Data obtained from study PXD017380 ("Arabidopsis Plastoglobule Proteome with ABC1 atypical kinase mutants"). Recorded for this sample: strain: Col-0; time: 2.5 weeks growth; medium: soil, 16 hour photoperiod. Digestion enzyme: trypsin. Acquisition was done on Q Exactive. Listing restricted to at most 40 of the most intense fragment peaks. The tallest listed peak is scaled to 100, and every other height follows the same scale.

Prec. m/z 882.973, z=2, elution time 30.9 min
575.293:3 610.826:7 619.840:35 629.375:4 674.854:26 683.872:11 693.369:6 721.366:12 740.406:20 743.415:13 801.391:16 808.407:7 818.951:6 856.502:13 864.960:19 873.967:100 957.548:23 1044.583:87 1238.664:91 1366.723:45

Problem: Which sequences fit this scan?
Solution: EGVIQH(cam)STINNLGIGR
Confidence in the match: highly likely, 90%

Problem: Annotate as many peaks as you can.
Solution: y11-H2O(2+) = 610.83; y11(2+) = 619.84; y6 = 629.38; y12-H2O(2+) = 674.85; y12(2+) = 683.87; a6 = 693.37; b6 = 721.37; y13(2+) = 740.41; y7 = 743.42; b7 = 808.41; y8 = 856.50; parent-H2O(2+) = 873.97; y9 = 957.55; y10 = 1044.58; y11 = 1238.66; y12 = 1366.72